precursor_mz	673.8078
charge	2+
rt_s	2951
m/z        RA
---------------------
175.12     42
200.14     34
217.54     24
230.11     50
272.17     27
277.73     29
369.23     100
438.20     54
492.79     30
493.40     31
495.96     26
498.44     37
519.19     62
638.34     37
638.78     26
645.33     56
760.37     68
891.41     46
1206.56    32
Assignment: EPTQMDFEPPR [firm, 99%]
Modified residues: none
Elemental formula: C58H87N15O20S
Precursor mass error: +2.8 ppm
Protein match: Carboxypeptidase Z (Cpz, Q8R4V4)
Location: 613-623
Taxon: Mus musculus
Assignments: 369.23: y_3, 760.37: y_6, 645.33: y_5, 438.20: b_4-H2O, 230.11: internal-TQ, 891.41: y_7, 175.12: y_1, 272.17: y_2

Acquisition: The sample was obtained from Mus musculus. The peptides come from proteins digested with trypsin. Spectra were acquired by HCD fragmentation; the instrument was Q Exactive.